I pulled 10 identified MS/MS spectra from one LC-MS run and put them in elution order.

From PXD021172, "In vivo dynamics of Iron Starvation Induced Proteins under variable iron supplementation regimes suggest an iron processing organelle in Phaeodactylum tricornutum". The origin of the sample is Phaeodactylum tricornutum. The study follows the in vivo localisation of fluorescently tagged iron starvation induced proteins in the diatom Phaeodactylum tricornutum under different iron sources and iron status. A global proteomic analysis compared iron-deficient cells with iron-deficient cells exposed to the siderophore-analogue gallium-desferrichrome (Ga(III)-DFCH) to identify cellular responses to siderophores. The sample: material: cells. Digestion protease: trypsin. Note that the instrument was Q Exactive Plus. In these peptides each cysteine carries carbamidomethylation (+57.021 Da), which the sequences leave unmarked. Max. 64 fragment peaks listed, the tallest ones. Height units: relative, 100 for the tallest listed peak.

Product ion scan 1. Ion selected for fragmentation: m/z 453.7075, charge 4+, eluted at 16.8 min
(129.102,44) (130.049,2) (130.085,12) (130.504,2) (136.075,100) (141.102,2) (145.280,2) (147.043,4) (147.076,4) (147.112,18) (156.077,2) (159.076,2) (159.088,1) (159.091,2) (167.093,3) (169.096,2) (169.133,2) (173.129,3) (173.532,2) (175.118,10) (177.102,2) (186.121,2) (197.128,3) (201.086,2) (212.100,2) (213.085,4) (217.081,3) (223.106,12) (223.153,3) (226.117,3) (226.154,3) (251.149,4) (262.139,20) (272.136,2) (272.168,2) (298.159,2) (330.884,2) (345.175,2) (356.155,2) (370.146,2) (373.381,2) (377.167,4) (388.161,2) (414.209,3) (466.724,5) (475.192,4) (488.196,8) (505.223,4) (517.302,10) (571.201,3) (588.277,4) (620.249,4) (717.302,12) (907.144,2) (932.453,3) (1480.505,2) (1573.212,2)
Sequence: YSSYHIKTDPDQDDK
Match confidence: high, 90%
Modifications: none | Theoretical neutral mass: 1810.8010 Da | Mass error: -0.0 ppm | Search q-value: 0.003
Peaks accounted for: y1-H2O+ = 129.10; y1-NH3+ = 130.09; imm Y = 136.08; y1+ = 147.11; int DP = 213.09; int TD = 217.08; a2+ = 223.11; int HI-CO = 223.15; int HI = 251.15; y2+ = 262.14; int KTD = 345.18; y3+ = 377.17; int SYH = 388.16; int YHI = 414.21; int SSYH = 475.19; y4-NH3+ = 488.20; y4+ = 505.22; y5+ = 620.25; y6+ = 717.30

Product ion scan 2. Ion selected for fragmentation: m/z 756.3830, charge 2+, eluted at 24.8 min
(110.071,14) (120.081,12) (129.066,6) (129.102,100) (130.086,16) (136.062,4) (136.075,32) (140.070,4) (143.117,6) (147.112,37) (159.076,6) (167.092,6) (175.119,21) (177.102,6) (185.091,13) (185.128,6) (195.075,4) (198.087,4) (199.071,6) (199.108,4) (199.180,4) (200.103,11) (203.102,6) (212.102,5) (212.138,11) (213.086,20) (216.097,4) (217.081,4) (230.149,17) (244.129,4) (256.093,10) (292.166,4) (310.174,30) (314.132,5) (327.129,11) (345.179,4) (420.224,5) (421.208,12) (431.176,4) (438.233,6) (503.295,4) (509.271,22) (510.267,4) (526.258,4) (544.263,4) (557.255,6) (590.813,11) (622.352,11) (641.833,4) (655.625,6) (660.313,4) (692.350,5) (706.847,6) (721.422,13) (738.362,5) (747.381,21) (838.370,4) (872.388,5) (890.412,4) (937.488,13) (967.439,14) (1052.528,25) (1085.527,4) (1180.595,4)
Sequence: ETTKDTDVIAQYK
Match confidence: very high, 99%
Modifications: none | Theoretical neutral mass: 1510.7515 Da | Mass error: -0.0 ppm | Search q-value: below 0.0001
Peaks accounted for: y1-H2O+ = 129.10; y1-NH3+ = 130.09; imm Y = 136.08; y1+ = 147.11; int IA = 185.13; int DT-H2O = 199.07; int AQ = 200.10; a2+ = 203.10; int TK-H2O = 212.14; b2-H2O+ = 213.09; int DT = 217.08; int TK = 230.15; int KD = 244.13; y2-H2O+ = 292.17; y2+ = 310.17; b3-H2O+ = 314.13; y3-H2O+ = 420.22; y3-NH3+ = 421.21; int DTDV = 431.18; y3+ = 438.23; y4+ = 509.27; b5-H2O+ = 557.26; y10++ = 590.81; y5+ = 622.35; y6+ = 721.42; parent-H2O++ = 747.38; b8-H2O+ = 872.39; b8+ = 890.41; y8+ = 937.49; y9+ = 1052.53

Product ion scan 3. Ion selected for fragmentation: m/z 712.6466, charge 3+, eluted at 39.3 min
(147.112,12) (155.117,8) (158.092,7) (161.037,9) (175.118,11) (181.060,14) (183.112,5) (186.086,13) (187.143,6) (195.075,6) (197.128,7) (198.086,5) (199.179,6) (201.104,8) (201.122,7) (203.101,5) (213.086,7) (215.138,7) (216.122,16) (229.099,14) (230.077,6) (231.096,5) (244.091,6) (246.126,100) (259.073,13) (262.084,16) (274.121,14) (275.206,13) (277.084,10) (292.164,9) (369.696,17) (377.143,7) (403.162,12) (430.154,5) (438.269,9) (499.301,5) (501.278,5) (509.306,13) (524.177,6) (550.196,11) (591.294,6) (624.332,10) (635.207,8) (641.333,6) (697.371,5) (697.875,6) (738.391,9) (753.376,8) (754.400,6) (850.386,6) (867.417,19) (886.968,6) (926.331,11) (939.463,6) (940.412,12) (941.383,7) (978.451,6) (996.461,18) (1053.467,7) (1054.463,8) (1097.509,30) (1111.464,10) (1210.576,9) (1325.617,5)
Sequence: CIEM[Oxidation]FNDLTENEDAYKK
Match confidence: very high, 99%
Modifications: oxidation on M4 | Theoretical neutral mass: 2134.9187 Da | Mass error: -0.4 ppm | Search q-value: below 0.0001
Peaks accounted for: y1+ = 147.11; int LT-CO = 187.14; int LT-H2O = 197.13; int TE-CO = 203.10; int TE-H2O = 213.09; int LT = 215.14; int ND = 230.08; int TE = 231.10; int EN = 244.09; a2+ = 246.13; int EM[Oxidation]-H2O = 259.07; b2+ = 274.12; y2+ = 275.21; int EM[Oxidation] = 277.08; int YK = 292.16; int FND = 377.14; b3+ = 403.16; int NEDA = 430.15; y3+ = 438.27; y4+ = 509.31; int M[Oxidation]FND = 524.18; b4+ = 550.20; y5+ = 624.33; y6+ = 753.38; y7-NH3+ = 850.39; y7+ = 867.42; b7+ = 926.33; y8-H2O+ = 978.45; y8+ = 996.46; y9+ = 1097.51; y11+ = 1325.62

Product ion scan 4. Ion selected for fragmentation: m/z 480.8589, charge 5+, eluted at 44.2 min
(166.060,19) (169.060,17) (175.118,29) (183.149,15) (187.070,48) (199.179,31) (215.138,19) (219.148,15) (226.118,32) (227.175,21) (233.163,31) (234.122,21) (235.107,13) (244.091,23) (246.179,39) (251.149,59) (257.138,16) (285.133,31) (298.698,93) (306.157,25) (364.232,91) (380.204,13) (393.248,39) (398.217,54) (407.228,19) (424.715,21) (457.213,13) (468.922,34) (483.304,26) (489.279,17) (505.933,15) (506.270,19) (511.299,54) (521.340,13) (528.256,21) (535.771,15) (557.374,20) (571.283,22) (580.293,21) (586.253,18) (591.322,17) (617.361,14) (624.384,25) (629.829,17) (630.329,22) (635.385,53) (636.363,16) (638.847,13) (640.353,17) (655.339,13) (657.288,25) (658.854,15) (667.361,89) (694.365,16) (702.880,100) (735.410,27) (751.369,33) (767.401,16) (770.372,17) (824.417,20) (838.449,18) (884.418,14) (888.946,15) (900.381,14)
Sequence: LLHFLEGGEAGARGDEINKFVK
Match confidence: very high, 99%
Modifications: none | Theoretical neutral mass: 2399.2597 Da | Mass error: -0.7 ppm | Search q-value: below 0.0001
Peaks accounted for: int EG-H2O = 169.06; int EG = 187.07; a2+ = 199.18; b2+ = 227.18; int EGG = 244.09; y2+ = 246.18; int LH = 251.15; int HF-CO = 257.14; int HF = 285.13; b3+ = 364.23; y3+ = 393.25; int LHF = 398.22; y13+++ = 468.92; a4+ = 483.30; int NKFV = 489.28; b4+ = 511.30; y4+ = 521.34; b5+ = 624.38; y5+ = 635.39; y11++ = 638.85; y12-NH3++ = 658.85; y12++ = 667.36; y13-NH3++ = 694.37; y13++ = 702.88; b6-H2O+ = 735.41; y14++ = 767.40; y16++ = 824.42; y17++ = 888.95

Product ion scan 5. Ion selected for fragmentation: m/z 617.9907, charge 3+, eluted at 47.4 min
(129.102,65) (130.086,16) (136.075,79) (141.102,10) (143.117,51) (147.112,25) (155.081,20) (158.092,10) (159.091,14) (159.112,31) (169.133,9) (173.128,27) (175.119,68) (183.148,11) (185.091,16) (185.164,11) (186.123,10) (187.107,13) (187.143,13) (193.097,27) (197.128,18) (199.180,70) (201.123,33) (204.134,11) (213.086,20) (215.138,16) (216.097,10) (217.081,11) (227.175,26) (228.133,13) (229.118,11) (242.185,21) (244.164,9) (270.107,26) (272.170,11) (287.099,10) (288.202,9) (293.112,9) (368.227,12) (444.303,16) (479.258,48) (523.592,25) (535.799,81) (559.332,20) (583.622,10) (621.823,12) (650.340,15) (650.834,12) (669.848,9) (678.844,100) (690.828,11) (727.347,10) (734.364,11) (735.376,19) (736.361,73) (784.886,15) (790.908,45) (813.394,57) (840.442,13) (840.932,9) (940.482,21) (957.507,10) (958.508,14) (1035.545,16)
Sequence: LLGPDGGGDIPSVDDIRR
Match confidence: very high, 99%
Modifications: none | Theoretical neutral mass: 1850.9486 Da | Mass error: +0.9 ppm | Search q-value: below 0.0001
Peaks accounted for: int GP = 155.08; y1-NH3+ = 158.09; int SV-CO = 159.11; y1+ = 175.12; int PS = 185.09; int SV = 187.11; a2+ = 199.18; int DI-CO = 201.12; int PD = 213.09; b2+ = 227.18; int DI = 229.12; int GPD = 270.11; int DGGG = 287.10; y3+ = 444.30; y8++ = 479.26; y15+++ = 523.59; y9++ = 535.80; y4+ = 559.33; y11++ = 621.82; y12++ = 650.34; y13-H2O++ = 669.85; y13++ = 678.84; y14-H2O++ = 727.35; y14++ = 736.36; y15++ = 784.89; y16++ = 813.39; y8-NH3+ = 940.48; y8+ = 957.51

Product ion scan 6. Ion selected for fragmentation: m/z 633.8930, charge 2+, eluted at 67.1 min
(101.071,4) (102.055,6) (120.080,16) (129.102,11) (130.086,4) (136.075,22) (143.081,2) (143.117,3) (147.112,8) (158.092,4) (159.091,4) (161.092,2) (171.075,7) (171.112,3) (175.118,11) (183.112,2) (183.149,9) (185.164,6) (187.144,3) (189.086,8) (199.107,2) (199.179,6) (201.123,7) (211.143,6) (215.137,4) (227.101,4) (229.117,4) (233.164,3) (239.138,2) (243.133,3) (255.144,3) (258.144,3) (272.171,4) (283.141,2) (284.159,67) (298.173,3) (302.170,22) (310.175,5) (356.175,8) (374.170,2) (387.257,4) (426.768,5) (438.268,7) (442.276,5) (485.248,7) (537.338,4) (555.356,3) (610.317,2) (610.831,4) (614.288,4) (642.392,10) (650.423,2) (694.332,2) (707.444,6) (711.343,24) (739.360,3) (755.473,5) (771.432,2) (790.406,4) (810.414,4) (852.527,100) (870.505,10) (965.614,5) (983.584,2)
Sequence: STLIPLSIGLPR
Match confidence: very high, 99%
Modifications: none | Theoretical neutral mass: 1265.7707 Da | Mass error: +0.6 ppm | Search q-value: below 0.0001
Peaks accounted for: int IG-CO = 143.12; y1-NH3+ = 158.09; a2+ = 161.09; b2-H2O+ = 171.08; int IG = 171.11; y1+ = 175.12; int LS-H2O = 183.11; int IP-CO = 183.15; int TL-CO = 187.14; b2+ = 189.09; int LS = 201.12; int IP = 211.14; int TL = 215.14; y2-NH3+ = 255.14; int SIG = 258.14; y2+ = 272.17; b3-H2O+ = 284.16; int PLS = 298.17; b3+ = 302.17; y8++ = 426.77; y4+ = 442.28; y5+ = 555.36; y6+ = 642.39; y7+ = 755.47; y8+ = 852.53; y9+ = 965.61

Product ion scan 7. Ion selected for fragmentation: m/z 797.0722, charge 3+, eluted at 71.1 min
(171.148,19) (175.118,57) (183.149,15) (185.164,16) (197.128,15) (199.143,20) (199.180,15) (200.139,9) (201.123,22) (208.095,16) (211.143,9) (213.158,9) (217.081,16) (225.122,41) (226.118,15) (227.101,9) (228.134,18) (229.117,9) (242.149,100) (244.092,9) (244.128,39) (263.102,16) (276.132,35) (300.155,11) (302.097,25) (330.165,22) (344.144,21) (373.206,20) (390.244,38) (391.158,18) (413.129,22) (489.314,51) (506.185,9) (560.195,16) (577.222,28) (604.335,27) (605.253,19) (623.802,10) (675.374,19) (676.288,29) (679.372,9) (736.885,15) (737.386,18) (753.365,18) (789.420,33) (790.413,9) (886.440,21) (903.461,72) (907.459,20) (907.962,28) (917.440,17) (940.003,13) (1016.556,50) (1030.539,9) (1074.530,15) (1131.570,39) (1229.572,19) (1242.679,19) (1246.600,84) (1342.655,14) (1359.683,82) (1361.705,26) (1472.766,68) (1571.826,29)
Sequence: IQADDFQVLLDDINNADVSKR
Match confidence: very high, 99%
Modifications: none | Theoretical neutral mass: 2388.1921 Da | Mass error: +1.1 ppm | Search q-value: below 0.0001
Peaks accounted for: y1+ = 175.12; int VL-CO = 185.16; int QV-CO = 200.14; int LD-CO = 201.12; int VL = 213.16; b2-NH3+ = 225.12; int QV = 228.13; int LD = 229.12; b2+ = 242.15; int DF = 263.10; int FQ = 276.13; int ADD = 302.10; int LDD = 344.14; y3+ = 390.24; int DFQ = 391.16; y4+ = 489.31; int DDFQ = 506.19; y5+ = 604.34; y11++ = 623.80; y6+ = 675.37; y13++ = 736.89; y13++ 13C = 737.39; y7+ = 789.42; y8-NH3+ = 886.44; y8+ = 903.46; b8+ = 917.44; y9+ = 1016.56; y19++ = 1074.53; y10+ = 1131.57; y11-NH3+ = 1229.57; y11+ = 1246.60; y12-NH3+ = 1342.66; y12+ = 1359.68; y13+ = 1472.77; y14+ = 1571.83

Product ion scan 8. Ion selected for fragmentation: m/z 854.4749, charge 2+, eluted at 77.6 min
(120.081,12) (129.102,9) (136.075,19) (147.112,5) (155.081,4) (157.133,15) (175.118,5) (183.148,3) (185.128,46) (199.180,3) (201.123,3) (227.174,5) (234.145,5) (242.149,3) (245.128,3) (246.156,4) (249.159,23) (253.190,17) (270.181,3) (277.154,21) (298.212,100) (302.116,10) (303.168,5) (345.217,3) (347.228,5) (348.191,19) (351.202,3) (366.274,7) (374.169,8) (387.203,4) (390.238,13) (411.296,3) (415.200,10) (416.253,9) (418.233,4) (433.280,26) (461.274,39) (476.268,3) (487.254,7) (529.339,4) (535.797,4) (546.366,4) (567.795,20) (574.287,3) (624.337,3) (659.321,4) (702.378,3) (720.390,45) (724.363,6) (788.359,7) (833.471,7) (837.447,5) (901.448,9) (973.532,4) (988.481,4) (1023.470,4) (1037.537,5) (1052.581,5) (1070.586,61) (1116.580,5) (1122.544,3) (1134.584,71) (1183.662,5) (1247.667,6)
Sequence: ALLYIPGM[Oxidation]LPFELSK
Match confidence: very high, 99%
Modifications: oxidation on M8 | Theoretical neutral mass: 1706.9317 Da | Mass error: +2.1 ppm | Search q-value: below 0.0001
Peaks accounted for: imm F = 120.08; y1-H2O+ = 129.10; imm Y = 136.08; y1+ = 147.11; int PG = 155.08; a2+ = 157.13; b2+ = 185.13; int LL-CO = 199.18; int LS = 201.12; int LL = 227.17; y2+ = 234.15; int PF = 245.13; int LY-CO = 249.16; int LY = 277.15; b3+ = 298.21; int PGM[Oxidation] = 302.12; y3+ = 347.23; int PFE = 374.17; int LLY = 390.24; int IPGM[Oxidation] = 415.20; a4+ = 433.28; b4+ = 461.27; y4+ = 476.27; int LPFE = 487.25; y10-CH4SO++ = 535.80; y10++ = 567.80; int PFELS = 574.29; y11++ = 624.34; int PGM[Oxidation]LPF = 659.32; y6-H2O+ = 702.38; y6+ = 720.39; y7+ = 833.47; y9-CH4SO+ = 973.53; y9+ = 1037.54; y10-CH4SO+ = 1070.59; y10-H2O+ = 1116.58; y10+ = 1134.58; y11-CH4SO+ = 1183.66; y11+ = 1247.67

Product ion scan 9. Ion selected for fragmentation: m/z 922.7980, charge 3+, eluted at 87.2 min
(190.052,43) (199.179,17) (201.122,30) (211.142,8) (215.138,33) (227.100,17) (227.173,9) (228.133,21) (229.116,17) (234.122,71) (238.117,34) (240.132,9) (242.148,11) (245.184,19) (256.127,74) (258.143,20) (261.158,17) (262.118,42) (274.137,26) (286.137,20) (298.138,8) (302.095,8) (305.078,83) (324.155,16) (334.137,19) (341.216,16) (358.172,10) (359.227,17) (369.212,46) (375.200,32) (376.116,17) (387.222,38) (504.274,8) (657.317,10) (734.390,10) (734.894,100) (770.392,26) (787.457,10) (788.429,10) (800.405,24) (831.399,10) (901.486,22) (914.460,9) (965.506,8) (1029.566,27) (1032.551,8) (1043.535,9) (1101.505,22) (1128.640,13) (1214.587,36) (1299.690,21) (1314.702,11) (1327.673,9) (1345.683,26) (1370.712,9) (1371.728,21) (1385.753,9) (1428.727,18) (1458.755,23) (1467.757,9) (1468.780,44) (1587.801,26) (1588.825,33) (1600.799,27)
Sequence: NFLSVADFEGVSDAWVLQYEHLVK
Match confidence: high, 90%
Modifications: none | Theoretical neutral mass: 2765.3701 Da | Mass error: +0.8 ppm | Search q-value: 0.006
Peaks accounted for: a2+ = 234.12; b2+ = 262.12; b3-NH3+ = 358.17; b3+ = 375.20; y6+ = 788.43; y8+ = 1029.57; y9+ = 1128.64; y10+ = 1314.70; y11+ = 1385.75; y13+ = 1587.80

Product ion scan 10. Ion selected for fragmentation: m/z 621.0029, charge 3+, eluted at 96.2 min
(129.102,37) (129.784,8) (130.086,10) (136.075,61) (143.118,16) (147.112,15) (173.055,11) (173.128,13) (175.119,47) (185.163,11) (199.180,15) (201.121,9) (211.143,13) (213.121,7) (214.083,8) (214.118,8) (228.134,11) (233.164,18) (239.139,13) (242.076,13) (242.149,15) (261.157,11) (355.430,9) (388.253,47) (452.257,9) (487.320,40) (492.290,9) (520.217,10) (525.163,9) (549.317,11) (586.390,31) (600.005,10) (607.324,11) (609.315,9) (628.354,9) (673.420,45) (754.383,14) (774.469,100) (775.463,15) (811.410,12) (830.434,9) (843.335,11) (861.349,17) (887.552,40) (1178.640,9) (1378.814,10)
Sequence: DGSESSGIGALLTSVVGALK
Match confidence: high, 90%
Modifications: none | Theoretical neutral mass: 1859.9840 Da | Mass error: +1.5 ppm | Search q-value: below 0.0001
Peaks accounted for: y1-H2O+ = 129.10; y1-NH3+ = 130.09; y1+ = 147.11; b2+ = 173.06; int GIG = 228.13; b3-H2O+ = 242.08; int IGA = 242.15; y4+ = 388.25; y5+ = 487.32; y6+ = 586.39; y7+ = 673.42; y8+ = 774.47; b10-H2O+ = 843.34; b10+ = 861.35; y9+ = 887.55